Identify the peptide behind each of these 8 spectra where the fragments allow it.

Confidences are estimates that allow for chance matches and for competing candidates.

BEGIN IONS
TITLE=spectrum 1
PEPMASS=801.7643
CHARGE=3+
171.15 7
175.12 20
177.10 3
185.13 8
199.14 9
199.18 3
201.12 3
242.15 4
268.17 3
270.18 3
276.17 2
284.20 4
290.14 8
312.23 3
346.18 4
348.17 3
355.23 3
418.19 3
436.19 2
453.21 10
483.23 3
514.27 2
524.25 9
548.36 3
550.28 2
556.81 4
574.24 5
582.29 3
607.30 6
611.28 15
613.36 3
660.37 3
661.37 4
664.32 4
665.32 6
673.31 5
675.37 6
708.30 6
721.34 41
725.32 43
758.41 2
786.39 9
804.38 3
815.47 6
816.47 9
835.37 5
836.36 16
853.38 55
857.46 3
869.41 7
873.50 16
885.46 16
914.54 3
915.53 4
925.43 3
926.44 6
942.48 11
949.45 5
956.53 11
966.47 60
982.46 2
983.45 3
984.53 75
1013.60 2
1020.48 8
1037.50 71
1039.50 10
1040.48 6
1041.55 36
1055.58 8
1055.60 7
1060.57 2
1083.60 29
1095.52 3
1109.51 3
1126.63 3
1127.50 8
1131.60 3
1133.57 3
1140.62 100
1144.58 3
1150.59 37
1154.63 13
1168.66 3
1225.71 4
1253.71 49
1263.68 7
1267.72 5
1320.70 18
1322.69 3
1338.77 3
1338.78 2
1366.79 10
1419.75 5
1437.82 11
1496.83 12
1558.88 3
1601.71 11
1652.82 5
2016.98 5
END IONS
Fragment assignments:
| m/z | ion |
|---|---|
| 175.12 | y1 |
| 290.14 | y2 |
| 453.21 | y3 |
| 524.25 | y4 |
| 611.28 | y5 |
| 725.32 | y6 |
| 853.38 | y7 |
| 966.47 | y8 |
| 1037.50 | y9 |
| 1150.59 | y10 |
| 1263.68 | y11 |
| 1320.70 | y12 |
| 199.14 | b2 |
| 312.23 | b3 |
| 548.36 | b5 |
| 873.50 | b9 |
| 984.53 | b10 |
| 1083.60 | b11 |
| 1140.62 | b12 |
| 1253.71 | b13 |
| 1366.79 | b14 |
| 1437.82 | b15 |
| 436.19 | y3-NH3 |
| 708.30 | y6-NH3 |
| 835.37 | y7-H2O |
| 836.36 | y7-NH3 |
| 418.19 | y7-H2O^2+ |
| 949.45 | y8-NH3 |
| 1020.48 | y9-NH3 |
| 1133.57 | y10-NH3 |
| 171.15 | a2 |
| 956.53 | a10 |
| 1225.71 | a13 |
| 185.13 | LA internal |
| 242.15 | LQ internal |
| 270.18 | VGL internal |
| 284.20 | GLL internal |
| 355.23 | GLLA internal |
Top hit: VVLVHGNGPQ[Ammonia-loss]VGLLALQNSAYDR
How sure: moderate, 70%

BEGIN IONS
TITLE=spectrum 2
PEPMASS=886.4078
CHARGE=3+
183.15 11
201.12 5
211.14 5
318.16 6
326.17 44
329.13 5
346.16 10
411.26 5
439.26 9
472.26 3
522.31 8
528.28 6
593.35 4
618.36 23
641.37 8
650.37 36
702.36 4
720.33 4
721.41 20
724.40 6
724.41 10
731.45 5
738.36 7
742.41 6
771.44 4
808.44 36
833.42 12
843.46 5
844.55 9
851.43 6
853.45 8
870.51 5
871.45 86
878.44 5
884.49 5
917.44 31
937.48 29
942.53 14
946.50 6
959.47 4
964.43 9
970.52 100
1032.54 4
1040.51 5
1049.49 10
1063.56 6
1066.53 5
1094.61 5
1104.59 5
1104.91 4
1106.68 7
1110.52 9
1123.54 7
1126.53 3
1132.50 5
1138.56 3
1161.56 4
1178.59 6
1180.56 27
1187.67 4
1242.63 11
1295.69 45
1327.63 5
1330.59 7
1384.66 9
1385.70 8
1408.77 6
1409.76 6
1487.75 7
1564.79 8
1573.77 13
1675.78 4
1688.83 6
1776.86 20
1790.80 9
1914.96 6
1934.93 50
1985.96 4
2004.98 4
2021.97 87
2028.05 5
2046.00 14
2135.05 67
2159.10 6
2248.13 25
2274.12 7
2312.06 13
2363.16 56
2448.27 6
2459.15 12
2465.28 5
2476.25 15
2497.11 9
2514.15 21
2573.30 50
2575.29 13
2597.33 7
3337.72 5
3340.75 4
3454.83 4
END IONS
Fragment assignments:
| m/z | ion |
|---|---|
| 522.31 | y4 |
| 593.35 | y5 |
| 650.37 | y6 |
| 721.41 | y7 |
| 808.44 | y8 |
| 937.48 | y9 |
| 1066.53 | y10 |
| 1123.54 | y11 |
| 1180.56 | y12 |
| 1327.63 | y13 |
| 1384.66 | y14 |
| 1675.78 | y17 |
| 1790.80 | y18 |
| 1049.49 | y10-NH3 |
Top hit: WFVDGLFDGSFGFGGEESAGASFLR selected as M+2
How sure: strong, 90%

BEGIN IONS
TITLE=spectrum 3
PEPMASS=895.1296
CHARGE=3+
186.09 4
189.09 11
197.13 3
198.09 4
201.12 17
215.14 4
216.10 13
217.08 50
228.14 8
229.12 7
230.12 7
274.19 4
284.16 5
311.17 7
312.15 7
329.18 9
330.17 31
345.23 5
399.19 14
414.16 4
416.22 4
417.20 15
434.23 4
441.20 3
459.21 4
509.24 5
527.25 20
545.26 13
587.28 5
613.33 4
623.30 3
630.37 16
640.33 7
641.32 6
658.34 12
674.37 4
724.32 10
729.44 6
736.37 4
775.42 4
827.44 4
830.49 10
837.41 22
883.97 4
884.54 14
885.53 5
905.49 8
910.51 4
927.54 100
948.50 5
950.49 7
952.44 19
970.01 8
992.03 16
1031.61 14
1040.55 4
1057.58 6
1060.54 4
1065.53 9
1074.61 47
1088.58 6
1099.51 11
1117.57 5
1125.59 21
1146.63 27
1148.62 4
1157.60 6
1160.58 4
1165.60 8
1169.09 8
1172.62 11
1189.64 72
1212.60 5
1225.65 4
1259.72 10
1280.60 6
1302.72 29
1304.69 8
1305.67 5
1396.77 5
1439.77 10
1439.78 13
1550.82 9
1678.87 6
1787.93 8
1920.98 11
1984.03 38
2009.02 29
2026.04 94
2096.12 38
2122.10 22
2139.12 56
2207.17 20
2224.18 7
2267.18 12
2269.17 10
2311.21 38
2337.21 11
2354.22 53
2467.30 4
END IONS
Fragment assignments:
| m/z | ion |
|---|---|
| 274.19 | y2 |
| 345.23 | y3 |
| 630.37 | y5 |
| 729.44 | y6 |
| 830.49 | y7 |
| 927.54 | y8 |
| 1074.61 | y9 |
| 1189.64 | y10 |
| 1302.72 | y11 |
| 1439.78 | y12 |
| 905.49 | y15^2+ |
| 970.01 | y16^2+ |
| 2026.04 | y17 |
| 2139.12 | y18 |
| 2267.18 | y19 |
| 2354.22 | y20 |
| 2467.30 | y21 |
| 217.08 | b2 |
| 330.17 | b3 |
| 417.20 | b4 |
| 545.26 | b5 |
| 658.34 | b6 |
| 910.51 | y8-NH3 |
| 1057.58 | y9-NH3 |
| 1172.62 | y10-NH3 |
| 1550.82 | y13-NH3 |
| 775.42 | y13-H2O^2+ |
| 1678.87 | y14-H2O |
| 2009.02 | y17-NH3 |
| 2122.10 | y18-NH3 |
| 1125.59 | y19-NH3^2+ |
| 2337.21 | y20-NH3 |
| 1169.09 | y20-NH3^2+ |
| 1225.65 | y21-NH3^2+ |
| 312.15 | b3-H2O |
| 399.19 | b4-H2O |
| 527.25 | b5-H2O |
| 640.33 | b6-H2O |
| 641.32 | b6-NH3 |
| 1099.51 | b10-NH3 |
| 189.09 | a2 |
| 198.09 | SQ-H2O internal |
| 201.12 | LS internal |
| 216.10 | SQ internal |
| 229.12 | DL internal |
| 311.17 | LSQ-H2O internal |
| 329.18 | LSQ internal |
| 416.22 | SQLS internal |
| 459.21 | SELE internal |
Top hit: TDLSQLSELEQHIDFPTVNK[Carbamyl]AVR
How sure: strong, 85%

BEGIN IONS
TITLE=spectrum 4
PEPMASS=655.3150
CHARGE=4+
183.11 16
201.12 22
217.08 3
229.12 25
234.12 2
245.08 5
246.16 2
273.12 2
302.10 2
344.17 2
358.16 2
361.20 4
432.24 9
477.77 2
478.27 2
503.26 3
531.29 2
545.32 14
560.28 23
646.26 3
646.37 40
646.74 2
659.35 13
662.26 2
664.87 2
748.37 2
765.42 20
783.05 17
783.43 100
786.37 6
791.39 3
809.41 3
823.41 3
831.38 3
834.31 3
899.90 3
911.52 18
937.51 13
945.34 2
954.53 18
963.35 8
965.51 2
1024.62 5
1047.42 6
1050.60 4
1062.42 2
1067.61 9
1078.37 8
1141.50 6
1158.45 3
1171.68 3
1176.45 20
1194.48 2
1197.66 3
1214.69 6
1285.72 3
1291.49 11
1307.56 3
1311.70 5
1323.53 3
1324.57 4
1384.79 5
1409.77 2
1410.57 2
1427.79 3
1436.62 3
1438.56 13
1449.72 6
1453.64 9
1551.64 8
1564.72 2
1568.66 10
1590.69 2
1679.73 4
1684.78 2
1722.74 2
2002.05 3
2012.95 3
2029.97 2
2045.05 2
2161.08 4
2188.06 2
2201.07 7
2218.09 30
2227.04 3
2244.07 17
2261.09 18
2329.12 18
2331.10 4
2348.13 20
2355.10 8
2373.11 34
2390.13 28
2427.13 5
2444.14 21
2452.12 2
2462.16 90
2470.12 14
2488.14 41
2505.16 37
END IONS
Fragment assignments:
| m/z | ion |
|---|---|
| 361.20 | y2 |
| 432.24 | y3 |
| 545.32 | y4 |
| 646.37 | y5 |
| 783.43 | y6 |
| 954.53 | y7 |
| 477.77 | y7^2+ |
| 1067.61 | y8 |
| 1214.69 | y9 |
| 664.87 | y10^2+ |
| 1427.79 | y11 |
| 2261.09 | y18 |
| 2390.13 | y19 |
| 2505.16 | y20 |
| 229.12 | b2 |
| 358.16 | b3 |
| 1551.64 | b13 |
| 2444.14 | b20 |
| 344.17 | y2-NH3 |
| 765.42 | y6-H2O |
| 937.51 | y7-NH3 |
| 1050.60 | y8-NH3 |
| 1197.66 | y9-NH3 |
| 1311.70 | y10-NH3 |
| 1409.77 | y11-H2O |
| 2244.07 | y18-NH3 |
| 2373.11 | y19-NH3 |
| 2488.14 | y20-NH3 |
| 2427.13 | b20-NH3 |
| 201.12 | a2 |
| 217.08 | DE-CO internal |
| 245.08 | DE internal |
| 302.10 | DEG internal |
| 478.27 | y7^2+ iso1 |
Top hit: LDEGC[Carbamidomethyl]TERDDVNFLK[Carbamyl]HTLAWR
How sure: strong, 90%

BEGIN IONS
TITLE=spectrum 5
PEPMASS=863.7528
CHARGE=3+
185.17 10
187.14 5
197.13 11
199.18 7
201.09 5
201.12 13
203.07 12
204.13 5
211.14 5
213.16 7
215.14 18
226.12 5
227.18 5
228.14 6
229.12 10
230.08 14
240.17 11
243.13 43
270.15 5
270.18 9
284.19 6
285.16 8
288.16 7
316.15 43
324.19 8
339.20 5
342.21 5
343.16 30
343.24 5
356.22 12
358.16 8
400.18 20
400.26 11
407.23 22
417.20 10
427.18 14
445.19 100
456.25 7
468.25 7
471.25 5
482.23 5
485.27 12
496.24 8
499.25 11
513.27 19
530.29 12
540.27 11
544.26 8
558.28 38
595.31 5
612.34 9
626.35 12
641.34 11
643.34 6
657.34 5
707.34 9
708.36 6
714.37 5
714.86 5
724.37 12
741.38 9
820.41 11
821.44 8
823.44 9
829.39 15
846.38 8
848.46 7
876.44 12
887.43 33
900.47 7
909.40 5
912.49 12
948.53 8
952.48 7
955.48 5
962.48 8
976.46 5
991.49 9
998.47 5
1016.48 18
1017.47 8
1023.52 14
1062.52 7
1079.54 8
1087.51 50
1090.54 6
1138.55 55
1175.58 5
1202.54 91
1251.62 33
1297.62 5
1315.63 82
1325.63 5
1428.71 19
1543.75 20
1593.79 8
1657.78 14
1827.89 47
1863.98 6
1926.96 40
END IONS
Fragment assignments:
| m/z | ion |
|---|---|
| 407.23 | y3 |
| 641.34 | y5 |
| 829.39 | y6 |
| 1016.48 | y17^2+ |
| 1251.62 | y21^2+ |
| 203.07 | b2 |
| 316.15 | b3 |
| 445.19 | b4 |
| 558.28 | b5 |
| 657.34 | b6 |
| 714.37 | b7 |
| 343.24 | y3-CH4SO |
| 427.18 | b4-H2O |
| 540.27 | b5-H2O |
| 288.16 | a3 |
| 417.20 | a4 |
| 530.29 | a5 |
| 270.18 | IVG internal |
| 285.16 | GIN internal |
| 324.19 | EIV-H2O internal |
| 342.21 | EIV internal |
| 343.16 | IND internal |
| 356.22 | IEI internal |
| 358.16 | DIE internal |
| 400.18 | GIND internal |
| 456.25 | INDL internal |
Top hit: SDIEIVGINDLLDAEYM[Carbamidomethyl]AYM[Oxidation]LK
How sure: weak, 40%

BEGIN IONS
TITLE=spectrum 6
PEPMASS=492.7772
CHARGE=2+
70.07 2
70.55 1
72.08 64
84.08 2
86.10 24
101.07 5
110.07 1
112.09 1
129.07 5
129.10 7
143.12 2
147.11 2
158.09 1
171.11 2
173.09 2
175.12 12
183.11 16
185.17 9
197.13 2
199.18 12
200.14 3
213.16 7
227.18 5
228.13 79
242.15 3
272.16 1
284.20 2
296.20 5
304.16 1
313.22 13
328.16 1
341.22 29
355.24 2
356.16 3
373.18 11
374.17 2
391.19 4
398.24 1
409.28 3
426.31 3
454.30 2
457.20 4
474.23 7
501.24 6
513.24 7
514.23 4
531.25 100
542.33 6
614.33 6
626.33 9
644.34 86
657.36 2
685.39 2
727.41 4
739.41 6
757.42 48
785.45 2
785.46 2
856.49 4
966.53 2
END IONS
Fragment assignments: -
Top hit: none found

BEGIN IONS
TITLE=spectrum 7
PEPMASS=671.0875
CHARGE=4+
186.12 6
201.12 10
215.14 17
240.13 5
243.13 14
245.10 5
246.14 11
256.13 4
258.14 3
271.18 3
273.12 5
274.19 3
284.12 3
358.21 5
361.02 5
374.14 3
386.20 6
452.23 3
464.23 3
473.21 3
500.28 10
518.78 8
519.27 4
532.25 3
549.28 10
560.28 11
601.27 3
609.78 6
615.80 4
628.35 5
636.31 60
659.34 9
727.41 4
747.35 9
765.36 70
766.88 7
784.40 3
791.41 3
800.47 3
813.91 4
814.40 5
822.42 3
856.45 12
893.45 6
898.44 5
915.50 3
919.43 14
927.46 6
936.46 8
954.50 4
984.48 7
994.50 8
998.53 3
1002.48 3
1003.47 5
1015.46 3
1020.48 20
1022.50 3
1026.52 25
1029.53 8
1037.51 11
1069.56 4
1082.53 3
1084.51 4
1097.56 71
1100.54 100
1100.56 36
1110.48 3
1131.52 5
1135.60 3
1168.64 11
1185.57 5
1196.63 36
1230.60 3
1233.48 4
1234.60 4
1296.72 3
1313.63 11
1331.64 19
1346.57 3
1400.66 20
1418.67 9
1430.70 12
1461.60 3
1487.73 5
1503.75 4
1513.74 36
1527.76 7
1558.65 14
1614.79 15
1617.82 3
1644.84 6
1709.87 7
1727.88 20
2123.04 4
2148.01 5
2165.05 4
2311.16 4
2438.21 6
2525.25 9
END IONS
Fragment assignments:
| m/z | ion |
|---|---|
| 452.23 | y3 |
| 549.28 | y4 |
| 636.31 | y5 |
| 765.36 | y6 |
| 936.46 | y7 |
| 1037.51 | y8 |
| 201.12 | b2 |
| 258.14 | b3 |
| 386.20 | b5 |
| 1331.64 | b13 |
| 1430.70 | b14 |
| 1644.84 | b16 |
| 532.25 | y4-NH3 |
| 747.35 | y6-H2O |
| 919.43 | y7-NH3 |
| 1020.48 | y8-NH3 |
| 1234.60 | y10-NH3 |
| 2165.05 | y18-H2O |
| 240.13 | b3-H2O |
| 1313.63 | b13-H2O |
| 1513.74 | b15-H2O |
| 813.91 | b16-H2O^2+ |
| 814.40 | b16-NH3^2+ |
| 1727.88 | b17-H2O |
| 358.21 | a5 |
| 273.12 | SGAG internal |
Top hit: ISGAGIQESHVHDVTITK[Carbamyl]ESPNYR
How sure: weak, 40%

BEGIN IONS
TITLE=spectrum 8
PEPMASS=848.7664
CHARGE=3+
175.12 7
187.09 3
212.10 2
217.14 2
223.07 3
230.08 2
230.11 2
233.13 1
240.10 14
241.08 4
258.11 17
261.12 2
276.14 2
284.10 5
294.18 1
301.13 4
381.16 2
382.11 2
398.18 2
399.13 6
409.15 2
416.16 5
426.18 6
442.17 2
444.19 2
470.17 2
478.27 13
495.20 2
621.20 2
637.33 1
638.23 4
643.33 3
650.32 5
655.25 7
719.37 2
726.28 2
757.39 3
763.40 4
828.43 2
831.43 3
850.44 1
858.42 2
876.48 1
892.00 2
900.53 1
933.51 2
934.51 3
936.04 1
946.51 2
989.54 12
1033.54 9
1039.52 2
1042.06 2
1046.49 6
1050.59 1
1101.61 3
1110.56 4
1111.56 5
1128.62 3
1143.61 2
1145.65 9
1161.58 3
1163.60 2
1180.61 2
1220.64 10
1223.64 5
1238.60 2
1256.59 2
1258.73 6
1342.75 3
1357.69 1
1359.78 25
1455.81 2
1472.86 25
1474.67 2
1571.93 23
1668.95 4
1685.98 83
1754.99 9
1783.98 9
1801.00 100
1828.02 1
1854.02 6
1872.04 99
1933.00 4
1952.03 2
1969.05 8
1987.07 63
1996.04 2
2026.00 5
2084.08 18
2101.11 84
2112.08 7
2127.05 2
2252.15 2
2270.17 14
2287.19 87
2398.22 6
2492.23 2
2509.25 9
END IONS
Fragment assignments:
| m/z | ion |
|---|---|
| 175.12 | y1 |
| 637.33 | y5 |
| 989.54 | y9 |
| 1145.65 | y10 |
| 1258.73 | y11 |
| 1359.78 | y12 |
| 1472.86 | y13 |
| 1571.93 | y14 |
| 1685.98 | y15 |
| 1801.00 | y16 |
| 1872.04 | y17 |
| 1987.07 | y18 |
| 2101.11 | y19 |
| 2287.19 | y20 |
| 258.11 | b2 |
| 444.19 | b3 |
| 719.37 | y6-NH3 |
| 1128.62 | y10-NH3 |
| 1342.75 | y12-NH3 |
| 1668.95 | y15-NH3 |
| 1783.98 | y16-NH3 |
| 892.00 | y16-H2O^2+ |
| 1854.02 | y17-H2O |
| 1969.05 | y18-H2O |
| 2084.08 | y19-NH3 |
| 1042.06 | y19-H2O^2+ |
| 2270.17 | y20-NH3 |
| 2398.22 | y21-NH3 |
| 240.10 | b2-H2O |
| 241.08 | b2-NH3 |
| 426.18 | b3-H2O |
| 655.25 | b5-H2O |
| 230.11 | a2 |
| 230.08 | ND internal |
| 301.13 | WN internal |
| 416.16 | WND internal |
Top hit: EQWNDAN[Deamidated]NVLTLRPGVVIGYER
How sure: weak, 40%
Not ruled out: EQWNDAN[Deamidated]NVLTIRPGVVIGYER (weak, 40%); EQWNDANN[Deamidated]VLTLRPGVVIGYER (very weak, 15%)

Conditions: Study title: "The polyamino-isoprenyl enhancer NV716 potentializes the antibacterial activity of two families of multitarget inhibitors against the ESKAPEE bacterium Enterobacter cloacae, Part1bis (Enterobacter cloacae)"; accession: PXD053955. Biological source: Enterobacter cloacae. Protein cleavage by trypsin. Acquired on Q Exactive Plus. The software merged each recognised isotope cluster into one peak at charge 1.